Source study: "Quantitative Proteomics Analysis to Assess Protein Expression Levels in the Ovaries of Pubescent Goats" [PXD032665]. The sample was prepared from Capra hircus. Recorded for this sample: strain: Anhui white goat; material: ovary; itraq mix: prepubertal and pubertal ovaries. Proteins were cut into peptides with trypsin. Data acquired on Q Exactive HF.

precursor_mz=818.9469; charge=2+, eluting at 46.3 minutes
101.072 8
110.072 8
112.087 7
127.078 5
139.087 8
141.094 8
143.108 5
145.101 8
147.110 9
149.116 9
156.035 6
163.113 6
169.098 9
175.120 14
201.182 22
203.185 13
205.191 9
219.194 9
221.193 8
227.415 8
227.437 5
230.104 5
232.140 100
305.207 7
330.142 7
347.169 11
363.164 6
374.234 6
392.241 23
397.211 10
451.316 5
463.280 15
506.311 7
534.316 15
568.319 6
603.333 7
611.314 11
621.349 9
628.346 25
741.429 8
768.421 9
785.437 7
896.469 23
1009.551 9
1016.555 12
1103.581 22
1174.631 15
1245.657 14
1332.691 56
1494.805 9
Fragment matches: y1 +R at 175.120, y2 +G at 232.140, y3 +D at 347.169, y6 +PAL at 628.346, y7 +L at 741.429, y9 +FQ at 1016.555, y10 +S at 1103.581, y11 +A at 1174.631, y12 +A at 1245.657, b1 +[iTRAQ8plex]-S at 392.241, b2 +A at 463.280, b3 +A at 534.316, b4 +S at 621.349, b5 +F at 768.421, b6 +Q at 896.469, b7 +L at 1009.551, y3-17 at 330.142, y6-17 at 611.314, b4-18 at 603.333, internal PA at 169.098, internal SFQ at 363.164, internal PALD at 397.211, imm Q at 101.072, imm R-17 at 112.087
Assignment: [iTRAQ8plex]-SAASFQLPALDGR
Estimated confidence: 99%
Other possibilities: -
Mods: an iTRAQ 8-plex tag on the N-terminus
Molecular formula: C65[13C]7H117N20[15N]O22
Precursor mass error: -5.8 ppm
Matched intensity: 61%
Backbone bonds with an ion: 10 of 12
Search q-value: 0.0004
Observed mass: 1635.879 Da
Stretches of unproven order: P8-L10